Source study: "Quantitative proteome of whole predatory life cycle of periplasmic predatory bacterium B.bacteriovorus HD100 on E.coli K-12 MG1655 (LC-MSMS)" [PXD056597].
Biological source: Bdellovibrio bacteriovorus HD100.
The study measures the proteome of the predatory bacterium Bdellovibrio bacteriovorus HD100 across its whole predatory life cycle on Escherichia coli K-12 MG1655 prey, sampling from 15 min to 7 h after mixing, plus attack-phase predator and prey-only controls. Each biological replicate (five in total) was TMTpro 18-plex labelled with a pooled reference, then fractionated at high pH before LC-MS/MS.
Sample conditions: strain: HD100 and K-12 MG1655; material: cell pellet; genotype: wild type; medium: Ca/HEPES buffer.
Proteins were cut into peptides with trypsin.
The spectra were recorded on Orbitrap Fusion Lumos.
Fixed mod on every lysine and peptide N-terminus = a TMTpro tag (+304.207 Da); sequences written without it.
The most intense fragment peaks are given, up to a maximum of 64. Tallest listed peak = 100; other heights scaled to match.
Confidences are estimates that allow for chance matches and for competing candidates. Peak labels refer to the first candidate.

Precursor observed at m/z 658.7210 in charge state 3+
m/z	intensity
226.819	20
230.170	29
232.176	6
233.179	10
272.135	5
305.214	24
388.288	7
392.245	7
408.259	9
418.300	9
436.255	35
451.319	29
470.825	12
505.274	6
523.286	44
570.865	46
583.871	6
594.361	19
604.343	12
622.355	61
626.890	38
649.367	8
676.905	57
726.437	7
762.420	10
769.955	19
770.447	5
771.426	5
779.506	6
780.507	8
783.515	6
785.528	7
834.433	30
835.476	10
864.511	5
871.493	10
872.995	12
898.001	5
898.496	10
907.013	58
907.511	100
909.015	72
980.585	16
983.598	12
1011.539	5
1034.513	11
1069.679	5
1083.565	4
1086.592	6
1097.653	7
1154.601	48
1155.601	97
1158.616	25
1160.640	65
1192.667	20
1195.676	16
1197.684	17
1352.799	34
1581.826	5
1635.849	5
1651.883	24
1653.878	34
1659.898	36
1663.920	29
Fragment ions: y1 = 451.319, y3++ = 470.825, y4 = 1069.679, y5++ = 570.865, y7 = 1352.799, y7++ = 676.905, y8++ = 726.437, y9++ = 769.955, b1 = 436.255, b2 = 523.286, b3 = 622.355, b5 = 834.433, b7 = 1034.513, b9++ = 762.420, b2-H2O = 505.274, b3-H2O = 604.343, a1 = 408.259, a3 = 594.361, tag ion = 305.214
Top hit: MSVPDAEGKK
Chance of being right: 0.99
Elemental formula: C68[13C]21H151N15[15N]6O25S
Bonds covered: 7 of 9
Source protein: Methionine--tRNA ligase (metG, Q6MMA3)
Protein's organism: Bdellovibrio bacteriovorus
Order not fixed by the main ion series: P4-D5, G8-K9